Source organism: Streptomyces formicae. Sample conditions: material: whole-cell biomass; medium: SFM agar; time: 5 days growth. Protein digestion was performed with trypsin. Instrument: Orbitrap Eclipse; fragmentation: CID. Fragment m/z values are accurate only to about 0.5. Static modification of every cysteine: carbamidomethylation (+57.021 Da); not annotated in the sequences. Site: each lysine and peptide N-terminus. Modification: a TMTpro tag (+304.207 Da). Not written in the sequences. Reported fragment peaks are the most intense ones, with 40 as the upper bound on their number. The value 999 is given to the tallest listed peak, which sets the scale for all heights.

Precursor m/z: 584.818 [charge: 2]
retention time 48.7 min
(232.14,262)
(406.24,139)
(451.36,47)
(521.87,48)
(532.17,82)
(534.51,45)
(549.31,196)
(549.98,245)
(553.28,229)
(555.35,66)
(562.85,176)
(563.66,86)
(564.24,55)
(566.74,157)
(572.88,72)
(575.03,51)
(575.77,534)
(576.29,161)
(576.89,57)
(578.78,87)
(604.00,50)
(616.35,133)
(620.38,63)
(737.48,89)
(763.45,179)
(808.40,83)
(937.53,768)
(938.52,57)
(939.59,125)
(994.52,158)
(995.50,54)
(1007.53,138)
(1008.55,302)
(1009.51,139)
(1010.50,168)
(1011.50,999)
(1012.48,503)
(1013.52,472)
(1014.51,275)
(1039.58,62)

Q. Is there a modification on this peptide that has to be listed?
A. No.

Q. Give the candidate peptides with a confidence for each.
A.
* TFPSAEGR (99%)

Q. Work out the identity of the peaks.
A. 232.14 -> y(2); 616.35 -> y(6); 763.45 -> y(7); 406.24 -> b(1); 553.28 -> b(2); 737.48 -> b(4); 808.40 -> b(5); 937.53 -> b(6); 994.52 -> b(7); 575.77 -> precursor-H2O²⁺; 938.52 -> b(6) M+1; 995.50 -> b(7) M+1